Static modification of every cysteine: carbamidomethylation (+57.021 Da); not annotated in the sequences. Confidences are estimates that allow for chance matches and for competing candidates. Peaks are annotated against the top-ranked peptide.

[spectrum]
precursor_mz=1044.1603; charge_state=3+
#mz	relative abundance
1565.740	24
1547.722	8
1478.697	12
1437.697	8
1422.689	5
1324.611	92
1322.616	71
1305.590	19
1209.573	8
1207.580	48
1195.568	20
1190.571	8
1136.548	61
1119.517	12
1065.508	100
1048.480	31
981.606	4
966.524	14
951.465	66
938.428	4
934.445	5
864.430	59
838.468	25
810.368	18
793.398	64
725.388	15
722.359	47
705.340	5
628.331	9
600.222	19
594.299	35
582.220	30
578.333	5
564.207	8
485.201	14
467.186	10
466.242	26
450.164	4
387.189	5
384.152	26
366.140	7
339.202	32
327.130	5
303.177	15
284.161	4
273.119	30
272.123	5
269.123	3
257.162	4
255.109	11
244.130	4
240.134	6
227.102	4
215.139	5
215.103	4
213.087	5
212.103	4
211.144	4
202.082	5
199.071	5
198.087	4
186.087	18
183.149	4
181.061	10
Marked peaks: 303.177 y2; 466.242 y3; 594.299 y4; 722.359 y5; 793.398 y6; 864.430 y7; 951.465 y8; 1065.508 y9; 1136.548 y10; 1207.580 y11; 1322.616 y12; 1478.697 y14; 199.071 b2; 384.152 b4; 485.201 b5; 600.222 b6; 810.368 b8; 938.428 b9; 1195.568 b11; 1324.611 b12; 1437.697 b13; 1565.740 b14; 705.340 y5-NH3; 934.445 y8-NH3; 1048.480 y9-NH3; 1119.517 y10-NH3; 1190.571 y11-NH3; 1305.590 y12-NH3; 181.061 b2-H2O; 366.140 b4-H2O; 467.186 b5-H2O; 582.220 b6-H2O; 1547.722 b14-H2O; 183.149 internal PL-CO; 186.087 internal GQ; 202.082 internal NS; 211.144 internal PL; 213.087 internal DP; 215.103 internal VD; 244.130 internal SGV; 255.109 internal SGQ-H2O; 257.162 internal QK; 272.123 internal GVD; 273.119 internal SGQ; 339.202 internal PLQ; 387.189 internal KEE; 725.388 internal PLQKEE
Assignment: (pyro)-QSGQTDPLQKEELQSGVDAANSAAQQYQR
Conf.: confident, 99%
Calculated monoisotopic mass: 3129.4599 Da
Intensity explained: 91%
Backbone bonds with an ion: 22 of 28
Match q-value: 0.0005
Protein: Ras GTPase-activating-like protein IQGAP1 (IQGAP1, P46940)
Precursor neutral mass: 3129.459 Da
Order taken from the database: Q1-S2, G3-Q4, P7-L8, K10-E11, G16-V17, Q28-R29

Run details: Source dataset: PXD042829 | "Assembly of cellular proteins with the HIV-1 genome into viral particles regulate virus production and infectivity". Sampled organism(s): Homo sapiens. Sample details: strain: SupT1; material: Flag immunoprecipitate from cell lysate. Proteins were proteolysed with trypsin. The mass spectrometer was Q Exactive. The software merged each recognised isotope cluster into one peak at charge 1.